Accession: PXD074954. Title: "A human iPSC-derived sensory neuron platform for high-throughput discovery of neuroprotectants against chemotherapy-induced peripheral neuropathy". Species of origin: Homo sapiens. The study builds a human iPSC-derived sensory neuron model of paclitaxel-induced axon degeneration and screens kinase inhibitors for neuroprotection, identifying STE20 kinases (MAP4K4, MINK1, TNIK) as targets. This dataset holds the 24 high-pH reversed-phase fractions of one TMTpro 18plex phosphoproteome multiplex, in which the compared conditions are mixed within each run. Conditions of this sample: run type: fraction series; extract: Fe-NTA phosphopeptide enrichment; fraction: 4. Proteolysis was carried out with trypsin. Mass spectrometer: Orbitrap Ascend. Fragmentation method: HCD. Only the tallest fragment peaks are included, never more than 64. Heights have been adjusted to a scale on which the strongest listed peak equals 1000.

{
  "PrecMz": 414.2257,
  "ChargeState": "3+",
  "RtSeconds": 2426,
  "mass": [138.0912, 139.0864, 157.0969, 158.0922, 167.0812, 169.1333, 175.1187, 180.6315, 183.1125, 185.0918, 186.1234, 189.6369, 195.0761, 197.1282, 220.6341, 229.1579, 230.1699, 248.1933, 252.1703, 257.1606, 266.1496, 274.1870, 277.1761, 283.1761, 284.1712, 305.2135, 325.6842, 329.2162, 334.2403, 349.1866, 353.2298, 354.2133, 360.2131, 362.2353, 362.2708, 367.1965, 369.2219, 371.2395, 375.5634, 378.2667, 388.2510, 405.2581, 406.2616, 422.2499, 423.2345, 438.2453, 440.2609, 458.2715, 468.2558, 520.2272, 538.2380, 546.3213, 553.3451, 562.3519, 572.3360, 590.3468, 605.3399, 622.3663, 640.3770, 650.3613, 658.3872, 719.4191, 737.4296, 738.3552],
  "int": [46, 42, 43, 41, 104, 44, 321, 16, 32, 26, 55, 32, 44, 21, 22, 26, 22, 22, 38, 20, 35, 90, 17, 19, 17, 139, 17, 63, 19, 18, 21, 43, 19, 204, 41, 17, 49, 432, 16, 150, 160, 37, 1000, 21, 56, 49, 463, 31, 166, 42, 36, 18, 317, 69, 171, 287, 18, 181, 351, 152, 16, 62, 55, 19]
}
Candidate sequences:
#1 (tmtpro)-TPSIS(ph)PVR, probability 0.99
Modified residues: a TMTpro tag on the N-terminus and phosphorylation on S5; Monoisotopic mass: 1239.6549 Da; Source protein: Catenin delta-2 (CTNND2, Q9UQB3); Location: 1056-1063; Organism: Homo sapiens; Order not fixed by the main ion series: none
Ion assignments: 175.1187 y1 | 274.1870 y2 | 371.2395 y3 | 186.1234 y3^2 | 538.2380 y4 | 738.3552 y6 | 406.2616 b1 | 590.3468 b3 | 158.0922 y1-NH3 | 257.1606 y2-NH3 | 353.2298 y3-H2O | 354.2133 y3-NH3 | 440.2609 y4-H3PO4 | 520.2272 y4-H2O | 220.6341 y4-H3PO4^2 | 553.3451 y5-H3PO4 | 277.1761 y5-H3PO4^2 | 640.3770 y6-H3PO4 | 737.4296 y7-H3PO4 | 369.2219 y7-H3PO4^2 | 572.3360 b3-H2O | 378.2667 a1 | 562.3519 a3 | 157.0969 int(PS-CO) | 167.0812 int(PS-H2O) | 169.1333 int(PV-CO) | 185.0918 int(PS) | 197.1282 int(PV) | 305.2135 intact tag